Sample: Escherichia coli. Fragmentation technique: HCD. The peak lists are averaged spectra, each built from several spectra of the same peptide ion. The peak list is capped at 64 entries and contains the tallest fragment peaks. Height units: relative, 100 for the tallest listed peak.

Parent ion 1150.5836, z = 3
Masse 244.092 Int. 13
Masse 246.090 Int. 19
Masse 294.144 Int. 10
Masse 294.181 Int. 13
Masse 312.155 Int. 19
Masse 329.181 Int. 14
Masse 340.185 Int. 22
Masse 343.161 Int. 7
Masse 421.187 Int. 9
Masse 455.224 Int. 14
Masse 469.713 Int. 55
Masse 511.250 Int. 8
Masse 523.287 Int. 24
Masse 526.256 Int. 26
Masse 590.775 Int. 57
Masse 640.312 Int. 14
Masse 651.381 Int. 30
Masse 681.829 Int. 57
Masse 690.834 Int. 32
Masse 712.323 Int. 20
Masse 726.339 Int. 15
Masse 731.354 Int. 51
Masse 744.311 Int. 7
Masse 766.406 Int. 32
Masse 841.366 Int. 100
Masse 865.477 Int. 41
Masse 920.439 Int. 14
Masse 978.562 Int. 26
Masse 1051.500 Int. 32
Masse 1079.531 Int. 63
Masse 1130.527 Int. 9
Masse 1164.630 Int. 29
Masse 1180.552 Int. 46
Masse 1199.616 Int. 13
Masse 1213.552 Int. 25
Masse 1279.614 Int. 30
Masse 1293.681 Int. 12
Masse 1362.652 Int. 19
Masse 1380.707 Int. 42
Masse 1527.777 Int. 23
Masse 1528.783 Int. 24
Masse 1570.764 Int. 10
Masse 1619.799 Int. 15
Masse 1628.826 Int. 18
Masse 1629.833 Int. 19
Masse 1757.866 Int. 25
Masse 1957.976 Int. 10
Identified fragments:
294.181: y2
523.287: y4
651.381: y5
766.406: y6
865.477: y7
978.562: y8
1164.630: y9
1293.681: y10
1380.707: y11
1527.777: y12
1628.826: y13
1757.866: y14
1957.976: y16
1570.764: y28++
340.185: int(PLE)
343.161: int(PSAS)
511.250: int(PPSASA)
1528.783: y12 13C
1629.833: y13 13C
Best candidate: IVPPSASATN(+0.98)DPLEVTVETFSEWIVDKTQFK
Match probability: 90%
Other possibilities: none
Modifications: deamidation on N10
Elemental formula: C157H241N35O52
Organism: Escherichia coli
Residues whose order the peaks leave open: I1-P3, P4-V15, T16-V17, T28-Q29, F30-K31